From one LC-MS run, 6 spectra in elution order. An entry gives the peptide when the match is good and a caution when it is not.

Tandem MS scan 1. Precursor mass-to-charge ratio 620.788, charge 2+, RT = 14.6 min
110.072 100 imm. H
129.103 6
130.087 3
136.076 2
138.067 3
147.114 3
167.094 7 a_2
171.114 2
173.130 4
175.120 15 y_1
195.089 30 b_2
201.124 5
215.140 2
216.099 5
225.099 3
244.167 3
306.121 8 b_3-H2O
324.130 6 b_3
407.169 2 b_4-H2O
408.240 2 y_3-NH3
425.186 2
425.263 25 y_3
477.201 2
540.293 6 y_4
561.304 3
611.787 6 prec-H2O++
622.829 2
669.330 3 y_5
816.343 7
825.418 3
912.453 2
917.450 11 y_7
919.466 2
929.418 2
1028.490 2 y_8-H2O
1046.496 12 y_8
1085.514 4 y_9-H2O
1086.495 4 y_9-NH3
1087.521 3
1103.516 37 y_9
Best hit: HGETFEDHLR [secure]
Calculated monoisotopic mass: 1239.5632 Da
Observed mass: 1239.561 Da

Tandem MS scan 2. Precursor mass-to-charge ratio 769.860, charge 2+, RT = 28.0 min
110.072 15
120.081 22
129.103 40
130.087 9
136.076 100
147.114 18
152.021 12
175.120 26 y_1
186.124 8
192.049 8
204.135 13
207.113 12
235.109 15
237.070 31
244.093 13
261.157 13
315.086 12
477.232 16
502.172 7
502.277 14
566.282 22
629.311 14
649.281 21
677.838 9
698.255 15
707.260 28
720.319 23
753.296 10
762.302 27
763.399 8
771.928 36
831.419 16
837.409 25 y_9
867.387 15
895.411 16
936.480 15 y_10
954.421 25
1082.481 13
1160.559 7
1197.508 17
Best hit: MENDLVSSSSGSVAR [uncertain]
Observed mass: 1537.705 Da

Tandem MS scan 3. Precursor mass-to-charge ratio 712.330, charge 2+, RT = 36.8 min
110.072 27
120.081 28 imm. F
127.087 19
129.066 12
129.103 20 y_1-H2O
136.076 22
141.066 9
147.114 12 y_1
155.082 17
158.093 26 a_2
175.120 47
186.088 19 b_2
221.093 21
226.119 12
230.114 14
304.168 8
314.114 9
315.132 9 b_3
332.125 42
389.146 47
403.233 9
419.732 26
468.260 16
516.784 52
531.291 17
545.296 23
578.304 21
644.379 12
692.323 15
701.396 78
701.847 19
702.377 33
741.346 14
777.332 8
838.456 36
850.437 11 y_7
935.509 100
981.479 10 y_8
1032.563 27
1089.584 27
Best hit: NAEQMNFAEIEK [probable]
Calculated monoisotopic mass: 1422.6449 Da
Observed mass: 1422.645 Da

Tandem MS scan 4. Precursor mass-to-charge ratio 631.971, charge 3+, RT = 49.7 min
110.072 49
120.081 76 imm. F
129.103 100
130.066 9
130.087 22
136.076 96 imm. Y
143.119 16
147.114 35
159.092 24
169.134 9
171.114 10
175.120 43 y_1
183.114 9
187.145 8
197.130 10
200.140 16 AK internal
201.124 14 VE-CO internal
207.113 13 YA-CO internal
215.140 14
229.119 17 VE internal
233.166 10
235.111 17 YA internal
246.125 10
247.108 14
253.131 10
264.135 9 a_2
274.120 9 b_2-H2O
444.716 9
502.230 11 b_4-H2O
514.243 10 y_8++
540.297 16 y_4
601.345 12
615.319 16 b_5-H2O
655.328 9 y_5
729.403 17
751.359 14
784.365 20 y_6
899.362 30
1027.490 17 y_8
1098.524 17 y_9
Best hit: QYVELYAKDEDAFFR [probable]
Calculated monoisotopic mass: 1892.8945 Da
Observed mass: 1892.891 Da

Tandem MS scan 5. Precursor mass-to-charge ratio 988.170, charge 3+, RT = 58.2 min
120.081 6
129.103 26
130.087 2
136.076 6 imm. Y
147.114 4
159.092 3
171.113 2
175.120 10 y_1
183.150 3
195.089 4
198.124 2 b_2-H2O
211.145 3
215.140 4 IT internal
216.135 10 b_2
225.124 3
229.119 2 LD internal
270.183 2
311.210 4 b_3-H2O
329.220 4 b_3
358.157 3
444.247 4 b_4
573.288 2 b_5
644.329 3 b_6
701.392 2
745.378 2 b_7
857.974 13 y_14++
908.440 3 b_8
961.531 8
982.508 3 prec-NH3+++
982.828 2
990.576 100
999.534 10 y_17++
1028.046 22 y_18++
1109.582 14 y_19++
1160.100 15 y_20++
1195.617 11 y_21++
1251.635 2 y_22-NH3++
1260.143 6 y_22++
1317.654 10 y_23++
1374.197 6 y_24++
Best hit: SKLDEATYGPADSLITEELVEEQIRR [probable]
Calculated monoisotopic mass: 2961.4931 Da
Observed mass: 2961.488 Da

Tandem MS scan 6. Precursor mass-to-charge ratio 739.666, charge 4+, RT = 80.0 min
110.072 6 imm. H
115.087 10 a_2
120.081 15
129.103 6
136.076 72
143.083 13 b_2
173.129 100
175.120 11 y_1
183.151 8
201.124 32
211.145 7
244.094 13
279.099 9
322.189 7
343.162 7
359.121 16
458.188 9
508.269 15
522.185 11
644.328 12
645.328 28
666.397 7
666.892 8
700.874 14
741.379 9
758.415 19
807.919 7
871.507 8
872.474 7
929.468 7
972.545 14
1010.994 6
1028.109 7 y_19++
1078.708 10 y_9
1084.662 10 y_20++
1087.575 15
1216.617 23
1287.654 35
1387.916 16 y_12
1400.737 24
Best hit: AAAGTMDGIIDTVSAGHPIVPLLELLKPR [uncertain]
Observed mass: 2954.635 Da

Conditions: The protein sample was treated with trypsin for digestion. Fragmentation | HCD.